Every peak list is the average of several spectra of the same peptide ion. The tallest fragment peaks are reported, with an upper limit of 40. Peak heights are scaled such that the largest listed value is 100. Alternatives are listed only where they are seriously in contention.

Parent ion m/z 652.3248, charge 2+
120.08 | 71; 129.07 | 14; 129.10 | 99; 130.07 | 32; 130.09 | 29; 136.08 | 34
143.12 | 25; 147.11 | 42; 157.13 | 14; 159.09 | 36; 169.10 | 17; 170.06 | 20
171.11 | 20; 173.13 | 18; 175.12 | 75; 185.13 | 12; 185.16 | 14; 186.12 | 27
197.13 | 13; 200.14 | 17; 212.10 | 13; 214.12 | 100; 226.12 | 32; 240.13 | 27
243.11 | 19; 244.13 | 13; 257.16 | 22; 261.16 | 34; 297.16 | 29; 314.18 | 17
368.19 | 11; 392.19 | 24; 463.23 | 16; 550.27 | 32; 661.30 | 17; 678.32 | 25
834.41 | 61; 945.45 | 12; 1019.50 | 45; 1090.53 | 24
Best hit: GGVAGQGVQSAMNK
Confidence: very strong
PTMs: none; Formula: C52H90N18O19S; Intensity explained: 56%; Protein match: Outer membrane lipoprotein SlyB (slyB, P0A905); Species: Escherichia coli
Fragment ions: 147.11 = y1 +K, 261.16 = y2 +N, 392.19 = y3 +M, 463.23 = y4 +A, 550.27 = y5 +S, 678.32 = y6 +Q, 834.41 = y8 +GV, 1019.50 = y10 +GQ, 1090.53 = y11 +A, 214.12 = b3 +GGV, 129.10 = y1-18, 130.09 = y1-17, 244.13 = y2-17, 661.30 = y6-17, 945.45 = y9-17, 186.12 = a3, 129.07 = AG internal, 143.12 = VA-28 internal, 171.11 = VA internal, 243.11 = GQG internal

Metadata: Species sampled: Escherichia coli. Precursors were fragmented using HCD.